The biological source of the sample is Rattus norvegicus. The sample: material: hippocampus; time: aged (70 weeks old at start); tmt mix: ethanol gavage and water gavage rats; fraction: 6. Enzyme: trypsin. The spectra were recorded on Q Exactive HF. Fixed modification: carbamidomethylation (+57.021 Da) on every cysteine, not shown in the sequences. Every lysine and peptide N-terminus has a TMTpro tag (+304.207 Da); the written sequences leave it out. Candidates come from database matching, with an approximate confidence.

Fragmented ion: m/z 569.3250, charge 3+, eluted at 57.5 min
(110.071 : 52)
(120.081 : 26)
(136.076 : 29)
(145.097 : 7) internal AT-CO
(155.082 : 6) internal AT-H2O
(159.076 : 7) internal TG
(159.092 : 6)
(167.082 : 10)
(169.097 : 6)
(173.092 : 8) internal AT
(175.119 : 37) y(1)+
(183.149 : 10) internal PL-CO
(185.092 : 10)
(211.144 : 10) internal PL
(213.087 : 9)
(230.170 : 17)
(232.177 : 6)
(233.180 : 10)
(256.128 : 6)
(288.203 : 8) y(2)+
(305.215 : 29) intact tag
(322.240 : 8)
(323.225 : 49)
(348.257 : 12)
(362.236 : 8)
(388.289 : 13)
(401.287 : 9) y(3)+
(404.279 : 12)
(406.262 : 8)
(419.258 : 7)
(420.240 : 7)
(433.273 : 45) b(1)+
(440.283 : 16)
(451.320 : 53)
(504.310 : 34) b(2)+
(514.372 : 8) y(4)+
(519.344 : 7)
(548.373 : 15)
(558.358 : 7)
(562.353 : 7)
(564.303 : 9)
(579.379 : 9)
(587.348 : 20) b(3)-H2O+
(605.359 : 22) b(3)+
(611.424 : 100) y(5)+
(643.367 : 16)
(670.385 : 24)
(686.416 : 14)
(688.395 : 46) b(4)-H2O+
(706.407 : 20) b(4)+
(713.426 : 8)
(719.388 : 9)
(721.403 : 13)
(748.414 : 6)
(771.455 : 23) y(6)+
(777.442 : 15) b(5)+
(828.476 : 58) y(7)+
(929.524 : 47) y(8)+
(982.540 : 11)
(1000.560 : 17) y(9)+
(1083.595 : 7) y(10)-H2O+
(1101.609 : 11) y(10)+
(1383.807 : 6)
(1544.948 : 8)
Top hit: QATTATGCPLLIR
Conf.: almost certain
Formula: C67[13C]7H129N19[15N]2O22S
Calculated monoisotopic mass: 1704.9517 Da
Matched intensity: 52%
Protein's organism: Rattus norvegicus